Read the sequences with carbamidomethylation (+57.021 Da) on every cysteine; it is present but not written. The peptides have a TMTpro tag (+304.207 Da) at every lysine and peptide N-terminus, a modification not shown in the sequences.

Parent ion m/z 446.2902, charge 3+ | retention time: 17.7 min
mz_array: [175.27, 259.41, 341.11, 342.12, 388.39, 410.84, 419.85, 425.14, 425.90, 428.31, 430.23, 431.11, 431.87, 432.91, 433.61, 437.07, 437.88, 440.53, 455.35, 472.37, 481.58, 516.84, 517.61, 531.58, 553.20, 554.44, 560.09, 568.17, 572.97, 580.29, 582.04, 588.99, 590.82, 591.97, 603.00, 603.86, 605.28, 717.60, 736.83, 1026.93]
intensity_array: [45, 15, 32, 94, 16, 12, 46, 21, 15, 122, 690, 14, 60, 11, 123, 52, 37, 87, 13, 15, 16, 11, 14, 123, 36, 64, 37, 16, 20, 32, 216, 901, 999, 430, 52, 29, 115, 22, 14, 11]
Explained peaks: 582.04 b6 2+ | 531.58 b5 2+ | 433.61 b3 2+ | 440.53 precursor-H2O 3+ | 175.27 y1 | 472.37 y4
Possible peptides: {"AGKPVTR": 0.90}
PTMs: only the fixed ones
Molecular formula: C47[13C]14H107N13[15N]4O15
From protein: E3 ubiquitin-protein ligase Hakai (CBLL1, Q75N03)
Residues: 193-199
Taxon: Homo sapiens
Neutral mass: 1335.849 Da
Residues whose order the peaks leave open: A1-K3, P4-V5

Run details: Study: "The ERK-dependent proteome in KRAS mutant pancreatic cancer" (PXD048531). Organism of origin: Homo sapiens. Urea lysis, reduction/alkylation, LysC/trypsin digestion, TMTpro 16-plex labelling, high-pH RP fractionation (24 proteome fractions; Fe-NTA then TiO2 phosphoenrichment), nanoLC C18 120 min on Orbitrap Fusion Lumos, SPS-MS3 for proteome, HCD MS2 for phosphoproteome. Sample conditions: material: cultured cells; health: pancreatic ductal adenocarcinoma (KRAS mutant); extract: total peptides (global proteome); multiplexed conditions: SCH772984 1 uM vs vehicle (DMSO), 1 h and 24 h; fraction: 16. The enzyme used for digestion was trypsin. The mass spectrometer used was Orbitrap Fusion Lumos, with CID as the fragmentation method. Fragment m/z values are accurate only to about 0.5.